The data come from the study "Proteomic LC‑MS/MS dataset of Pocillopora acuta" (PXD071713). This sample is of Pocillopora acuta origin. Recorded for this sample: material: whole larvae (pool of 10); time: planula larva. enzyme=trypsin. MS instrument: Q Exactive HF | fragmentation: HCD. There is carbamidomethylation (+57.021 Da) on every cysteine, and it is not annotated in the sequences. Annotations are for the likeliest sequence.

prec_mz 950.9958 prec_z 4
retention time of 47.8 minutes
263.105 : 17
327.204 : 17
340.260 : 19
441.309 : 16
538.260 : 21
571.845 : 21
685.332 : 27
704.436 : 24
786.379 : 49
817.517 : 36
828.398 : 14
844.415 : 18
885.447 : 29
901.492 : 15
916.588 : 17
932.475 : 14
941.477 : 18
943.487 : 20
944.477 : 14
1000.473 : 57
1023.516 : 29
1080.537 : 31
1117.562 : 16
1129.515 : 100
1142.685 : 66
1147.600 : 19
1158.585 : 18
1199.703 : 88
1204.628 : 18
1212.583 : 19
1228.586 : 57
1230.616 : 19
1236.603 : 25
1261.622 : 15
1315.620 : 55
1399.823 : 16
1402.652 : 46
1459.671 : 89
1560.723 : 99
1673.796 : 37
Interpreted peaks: {"704.436": "y6", "817.517": "y7", "916.588": "y8", "1142.685": "y10", "571.845": "y10(2+)", "1199.703": "y11", "1399.823": "y13", "844.415": "b8", "943.487": "b9", "1023.516": "b19(2+)", "1080.537": "b20(2+)", "1236.603": "b23-17(2+)", "327.204": "internal QVV"}
Possible sequences:
1. GSTKQDQVVYTGPVKDDINNLESIGPEVITTLTIR (confidence 0.90)
Calculated monoisotopic mass: 3799.9844 Da; Error: -8.0 ppm; Neutral mass: 3799.954 Da